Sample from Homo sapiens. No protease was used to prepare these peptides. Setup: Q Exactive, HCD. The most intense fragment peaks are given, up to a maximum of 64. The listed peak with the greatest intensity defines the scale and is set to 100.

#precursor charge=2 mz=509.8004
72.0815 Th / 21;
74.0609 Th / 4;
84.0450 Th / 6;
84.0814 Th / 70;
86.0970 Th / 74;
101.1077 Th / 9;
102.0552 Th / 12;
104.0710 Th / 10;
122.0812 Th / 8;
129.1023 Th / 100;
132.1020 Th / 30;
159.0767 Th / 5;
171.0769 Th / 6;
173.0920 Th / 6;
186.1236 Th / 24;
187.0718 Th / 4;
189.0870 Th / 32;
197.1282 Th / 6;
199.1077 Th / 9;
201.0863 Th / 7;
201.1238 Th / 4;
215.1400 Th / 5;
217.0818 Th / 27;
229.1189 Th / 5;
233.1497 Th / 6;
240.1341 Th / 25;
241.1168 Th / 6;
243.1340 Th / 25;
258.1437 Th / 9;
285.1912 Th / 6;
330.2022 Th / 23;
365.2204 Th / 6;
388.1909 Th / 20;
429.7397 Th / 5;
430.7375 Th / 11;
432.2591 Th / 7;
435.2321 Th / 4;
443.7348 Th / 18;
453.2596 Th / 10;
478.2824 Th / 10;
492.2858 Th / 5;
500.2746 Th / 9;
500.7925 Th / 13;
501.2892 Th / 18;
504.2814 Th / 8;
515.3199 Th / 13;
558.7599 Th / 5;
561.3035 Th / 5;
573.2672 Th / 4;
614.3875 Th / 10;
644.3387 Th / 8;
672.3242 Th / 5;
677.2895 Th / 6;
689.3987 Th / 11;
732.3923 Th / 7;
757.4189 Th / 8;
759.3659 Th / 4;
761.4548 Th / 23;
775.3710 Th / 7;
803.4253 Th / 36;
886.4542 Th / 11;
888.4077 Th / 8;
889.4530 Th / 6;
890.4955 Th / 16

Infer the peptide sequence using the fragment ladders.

Precursor at m/z 509.8004 and 2+, hence neutral mass 1017.586 Da.

Reading from the C-terminal end, the y series starts at water plus a proton (19.018):
y1 132.1020: +113.0842 = L/I
y2 233.1497: +101.0477 = T
y3 330.2022: +97.0525 = P
y5 515.3199: +185.1177 = a gap that fits G + K (order open)
y6 614.3875: +99.0676 = V
y7 761.4548: +147.0673 = F
y8 890.4955: +129.0407 = E
Mass difference, last y ion to MH+: 128.10 = K

b fragments, read from the N-terminus, starting with one proton (1.007):
b2 258.1437: +257.1364 = a gap that fits A + W, or E + K, or R + T (order open)
b4 504.2814: +246.1377 = a gap that fits F + V (order open)
b5 561.3035: +57.0221 = G
b6 689.3987: +128.0952 = K
Remainder from the last b ion to MH+ minus water: 311.18 = a gap that this step does not resolve

The peptide that matches is KEFVGKPTI, with a calculated mass of 1017.586 Da. The ladders do not distinguish L from I.

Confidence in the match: confident, 99%
Ions assigned:
mz,ion
72.0815,immonium V
74.0609,immonium T
84.0450,immonium E-H2O
84.0814,immonium K-NH3
86.0970,immonium L/I
101.1077,a1
102.0552,immonium E
132.1020,y1
215.1400,y2-H2O
233.1497,y2
240.1341,b2-H2O
241.1168,b2-NH3
258.1437,b2
285.1912,internal-VGK
330.2022,y3
388.1909,b3-NH3
432.2591,internal-FVGK
500.7925,p-H2O 2+
501.2892,p-NH3 2+
504.2814,b4
515.3199,y5
561.3035,b5
614.3875,y6
689.3987,b6
761.4548,y7
890.4955,y8
Probable co-eluting peptide: SEAERVSEL (2+, m/z 510.25): b2 217.0818, b5 573.2672, y6 732.3923, b7 759.3659, y7 803.4253, b8 888.4077